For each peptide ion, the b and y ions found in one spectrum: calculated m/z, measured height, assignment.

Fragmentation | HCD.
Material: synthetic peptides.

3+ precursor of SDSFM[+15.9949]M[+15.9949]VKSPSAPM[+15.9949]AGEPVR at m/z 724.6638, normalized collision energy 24
[175.1190,1] <y1>
[203.0663,2] <b2>
[290.0983,2] <b3>
[371.2401,4] <y3>
[436.7184,100] <y8++>
[472.2369,9] <y9++>
[500.2827,1] <y4>
[557.3042,8] <y5>
[564.2793,7] <y11++>
[584.2021,2] <b5>
[607.7953,4] <y12++>
[615.2625,2] <b11++>
[628.3413,11] <y6>
[650.7811,5] <b12++>
[671.8428,7] <y13++>
[699.3074,2] <b13++>
[721.3770,4] <y14++>
[731.2375,2] <b6>
[772.8251,2] <b14++>
[775.3767,4] <y7>
[794.8947,6] <y15++>
[830.3059,6] <b7>
[868.4124,6] <y16++>
[872.4294,26] <y8>
[901.3757,1] <b17++>
[941.9467,4] <y17++>
[943.4666,2] <y9>
[958.4009,1] <b8>
[985.4626,4] <y18++>
[1030.4987,2] <y10>
[1045.4329,4] <b9>
[1127.5514,2] <y11>
[1229.5177,2] <b11>
[1300.5548,19] <b12>

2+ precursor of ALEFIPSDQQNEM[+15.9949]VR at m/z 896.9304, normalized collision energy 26
[185.1284,8] <b2>
[314.1711,17] <b3>
[421.2228,1] <y3>
[461.2395,37] <b4>
[574.3235,12] <b5>
[610.2722,31] <y10++>
[664.3083,1] <y5>
[666.8143,5] <y11++>
[792.3669,1] <y6>
[920.4254,3] <y7>
[1035.4524,1] <y8>
[1122.4844,3] <y9>
[1219.5372,100] <y10>
[1332.6212,5] <y11>
[1479.6897,2] <y12>

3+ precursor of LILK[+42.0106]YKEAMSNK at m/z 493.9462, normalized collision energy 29
[147.1128,9] <y1>
[227.1754,15] <b2>
[261.1557,4] <y2>
[348.1878,5] <y3>
[479.2282,3] <y4>
[485.7368,2] <y8++>
[550.2654,4] <y5>
[570.7896,21] <y9++>
[627.3315,100] <y10++>
[679.3079,7] <y6>
[683.8736,22] <y11++>
[807.4029,5] <y7>
[970.4662,18] <y8>
[1140.5718,2] <y9>

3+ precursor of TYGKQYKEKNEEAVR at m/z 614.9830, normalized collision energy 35
[175.1190,15] <y1>
[265.1183,15] <b2>
[274.1874,3] <y2>
[322.1397,3] <b3>
[345.2245,12] <y3>
[423.2274,9] <y7++>
[450.2347,2] <b4>
[474.2671,15] <y4>
[487.7487,3] <y8++>
[499.7507,2] <b8++>
[551.7962,9] <y9++>
[563.7982,6] <b9++>
[578.2933,5] <b5>
[603.3097,23] <y5>
[620.8196,3] <b10++>
[633.3279,16] <y10++>
[685.3409,2] <b11++>
[697.3572,19] <y11++>
[717.3526,38] <y6>
[741.3566,3] <b6>
[761.4046,11] <y12++>
[785.3808,2] <b13++>
[789.9153,100] <y13++>
[845.4476,15] <y7>
[869.4516,2] <b7>
[871.4470,9] <y14++>
[974.4902,16] <y8>
[998.4942,2] <b8>
[1102.5851,7] <y9>
[1265.6484,6] <y10>

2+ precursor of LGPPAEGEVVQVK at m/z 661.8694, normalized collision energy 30
[147.1128,3] <y1>
[171.1128,1] <b2>
[246.1812,3] <y2>
[268.1656,2] <b3>
[374.2398,2] <y3>
[473.3082,2] <y4>
[528.2902,10] <y10++>
[565.2980,1] <b6>
[572.3766,2] <y5>
[576.8166,100] <y11++>
[605.3273,4] <y12++>
[758.4407,7] <y7>
[887.4833,5] <y8>
[958.5204,5] <y9>
[1055.5731,23] <y10>
[1152.6259,1] <y11>
[1209.6473,1] <y12>

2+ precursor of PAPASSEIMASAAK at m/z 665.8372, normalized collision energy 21
[169.0972,11] <b2>
[337.1870,2] <b4>
[424.2191,2] <b5>
[578.2966,1] <y6>
[581.7922,100] <y12++>
[617.3108,6] <y13++>
[691.3807,2] <y7>
[820.4233,1] <y8>
[907.4553,2] <y9>
[994.4874,5] <y10>
[1065.5245,2] <y11>
[1162.5773,16] <y12>

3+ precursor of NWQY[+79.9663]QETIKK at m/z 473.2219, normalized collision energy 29
[147.1128,77] <y1>
[245.1734,15] <y4++>
[275.2078,70] <y2>
[301.1295,26] <b2>
[388.2918,30] <y3>
[429.1881,22] <b3>
[489.3395,58] <y4>
[495.2388,100] <y7++>
[559.2681,65] <y8++>
[618.3821,50] <y5>
[652.3077,49] <y9++>
[672.2178,21] <b4>
[746.4407,15] <y6>
[989.4703,32] <y7>

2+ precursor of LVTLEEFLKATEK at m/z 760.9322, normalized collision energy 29
[147.1128,8] <y1>
[213.1598,42] <b2>
[276.1554,8] <y2>
[314.2074,32] <b3>
[377.2031,9] <y3>
[427.2915,3] <b4>
[448.2402,21] <y4>
[547.7900,11] <y9++>
[556.3341,3] <b5>
[576.3351,20] <y5>
[604.3321,19] <y10++>
[654.8559,100] <y11++>
[685.3767,2] <b6>
[689.4192,12] <y6>
[704.3901,23] <y12++>
[832.4451,2] <b7>
[836.4876,20] <y7>
[945.5292,2] <b8>
[965.5302,32] <y8>
[1094.5729,55] <y9>
[1207.6569,22] <y10>
[1245.7089,2] <b11>
[1308.7046,55] <y11>

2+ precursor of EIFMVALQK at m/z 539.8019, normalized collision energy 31
[147.1128,9] <y1>
[243.1339,27] <b2>
[275.1714,24] <y2>
[388.2554,22] <y3>
[390.2024,8] <b3>
[418.7386,7] <y7++>
[459.2926,73] <y4>
[558.3610,84] <y5>
[689.4014,68] <y6>
[836.4698,100] <y7>

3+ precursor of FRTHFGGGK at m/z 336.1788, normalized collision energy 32
[147.1128,26] <y1>
[204.1343,37] <y2>
[233.1264,5] <y5++>
[261.1557,36] <y3>
[271.6453,27] <b4++>
[301.6559,4] <y6++>
[304.1768,17] <b2>
[318.1772,100] <y4>
[345.1795,9] <b5++>
[352.1797,2] <y7++>
[373.6903,23] <b6++>
[402.2010,17] <b7++>
[405.2245,11] <b3>
[430.2303,4] <y8++>
[430.7117,8] <b8++>
[465.2456,26] <y5>
[542.2834,96] <b4>
[689.3518,1] <b5>

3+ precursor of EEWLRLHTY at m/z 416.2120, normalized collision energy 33
[182.0812,100] <y1>
[283.1288,53] <y2>
[345.1901,21] <y5++>
[401.7321,36] <y6++>
[420.1878,6] <y3>
[494.7718,21] <y7++>
[533.2719,3] <y4>
[559.2931,2] <y8++>
[689.3729,15] <y5>
[714.3569,3] <b5>
[802.4570,20] <y6>

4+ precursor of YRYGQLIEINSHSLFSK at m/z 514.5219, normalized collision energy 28
[147.1128,9] <y1>
[234.1448,14] <y2>
[320.1717,5] <b2>
[334.6612,12] <b5++>
[359.6978,3] <y6++>
[381.2133,9] <y3>
[391.2032,11] <b6++>
[403.2138,5] <y7++>
[425.5628,6] <y11+++>
[447.7452,3] <b7++>
[460.2352,19] <y8++>
[494.2973,1] <y4>
[516.7773,37] <y9++>
[540.2565,9] <b4>
[581.2986,100] <y10++>
[631.3390,1] <y16+++>
[637.8406,56] <y11++>
[668.3151,69] <b5>
[694.3826,15] <y12++>
[718.3882,8] <y6>
[781.3992,68] <b6>
[805.4203,11] <y7>
[894.4832,6] <b7>
[919.4632,21] <y8>
[1032.5472,7] <y9>
[1161.5898,4] <y10>

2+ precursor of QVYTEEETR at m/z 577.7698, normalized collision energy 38
[175.1190,13] <y1>
[228.1343,9] <b2>
[276.1666,31] <y2>
[391.1976,2] <b3>
[405.2092,11] <y3>
[534.2518,34] <y4>
[663.2944,36] <y5>
[764.3421,65] <y6>
[927.4054,100] <y7>
[1026.4739,8] <y8>